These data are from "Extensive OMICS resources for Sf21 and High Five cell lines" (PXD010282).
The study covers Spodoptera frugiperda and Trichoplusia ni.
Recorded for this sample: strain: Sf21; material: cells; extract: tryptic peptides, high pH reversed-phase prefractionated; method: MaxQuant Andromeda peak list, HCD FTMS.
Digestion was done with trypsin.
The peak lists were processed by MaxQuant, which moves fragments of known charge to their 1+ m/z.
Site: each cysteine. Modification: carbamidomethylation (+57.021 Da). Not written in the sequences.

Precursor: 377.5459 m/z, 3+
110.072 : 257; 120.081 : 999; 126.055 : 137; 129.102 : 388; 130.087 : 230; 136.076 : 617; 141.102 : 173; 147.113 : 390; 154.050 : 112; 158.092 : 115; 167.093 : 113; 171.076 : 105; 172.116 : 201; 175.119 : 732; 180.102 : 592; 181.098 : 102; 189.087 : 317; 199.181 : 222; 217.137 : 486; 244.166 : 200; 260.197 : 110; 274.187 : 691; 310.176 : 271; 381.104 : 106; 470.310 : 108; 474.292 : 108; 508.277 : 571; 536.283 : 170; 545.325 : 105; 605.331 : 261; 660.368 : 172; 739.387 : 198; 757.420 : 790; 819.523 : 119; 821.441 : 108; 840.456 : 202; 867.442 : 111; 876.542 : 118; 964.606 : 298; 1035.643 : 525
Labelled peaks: {"158.092": "y1-NH3", "175.119": "y1", "199.181": "a2", "660.368": "y5", "757.420": "y6", "840.456": "y7-CH4SO"}
Proposed peptide: ILM[Oxidation]PDEIKR, fairly confident, 90%
Modifications: oxidation on M3
Molecular formula: C49H87N13O15S
Calculated monoisotopic mass: 1129.6165 Da
Share of listed intensity explained: 19%
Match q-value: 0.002
Residues whose order the peaks leave open: I1-M3, D5-K8